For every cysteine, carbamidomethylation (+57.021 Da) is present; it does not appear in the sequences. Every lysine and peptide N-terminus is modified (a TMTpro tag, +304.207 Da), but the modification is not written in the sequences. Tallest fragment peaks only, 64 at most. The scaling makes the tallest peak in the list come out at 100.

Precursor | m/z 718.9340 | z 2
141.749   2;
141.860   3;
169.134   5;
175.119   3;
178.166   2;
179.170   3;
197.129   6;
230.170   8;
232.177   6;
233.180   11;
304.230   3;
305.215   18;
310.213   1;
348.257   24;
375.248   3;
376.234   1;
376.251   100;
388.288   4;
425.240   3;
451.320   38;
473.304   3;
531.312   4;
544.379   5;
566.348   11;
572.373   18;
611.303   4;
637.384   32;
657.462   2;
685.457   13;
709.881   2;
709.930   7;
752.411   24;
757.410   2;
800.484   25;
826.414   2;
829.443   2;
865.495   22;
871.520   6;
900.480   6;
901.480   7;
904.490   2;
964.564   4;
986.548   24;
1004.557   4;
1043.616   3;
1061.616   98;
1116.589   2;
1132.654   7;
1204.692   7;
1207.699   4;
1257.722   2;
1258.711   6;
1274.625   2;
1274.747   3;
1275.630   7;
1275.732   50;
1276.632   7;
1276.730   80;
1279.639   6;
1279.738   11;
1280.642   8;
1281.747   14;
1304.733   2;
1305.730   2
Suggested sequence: APVIDADK
ID confidence: secure, 99%
Explained intensity: 63%
Backbone bonds with an ion: 7 of 7
Protein match: Cytoplasmic dynein 1 heavy chain 1 (Dync1h1, Q9JHU4)
Species: Mus musculus
Fragment assignments: 376.251 [b1] | 1061.616 [y7] | 451.320 [y1] | 637.384 [y3] | 800.484 [b5] | 752.411 [y4] | 986.548 [b7] | 348.257 [a1] | 865.495 [y5] | 305.215 [intact tag] | 572.373 [b3] | 685.457 [b4] | 566.348 [y2] | 709.930 [precursor-H2O 2+] | 871.520 [b6] | 197.129 [internal-PV] | 544.379 [a3] | 169.134 [internal-PV-CO] | 531.312 [y7 2+] | 611.303 [internal-PVIDAD] | 964.564 [y6] | 425.240 [internal-PVID] | 473.304 [b2] | 657.462 [a4] | 310.213 [internal-PVI]

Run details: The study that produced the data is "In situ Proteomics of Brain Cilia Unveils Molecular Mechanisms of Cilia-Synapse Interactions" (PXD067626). Organism(s): Mus musculus. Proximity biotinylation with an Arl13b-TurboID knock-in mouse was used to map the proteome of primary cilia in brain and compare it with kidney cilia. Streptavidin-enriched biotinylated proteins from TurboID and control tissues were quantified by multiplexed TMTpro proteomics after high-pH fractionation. Digestion enzyme: trypsin. Precursors were fragmented using HCD.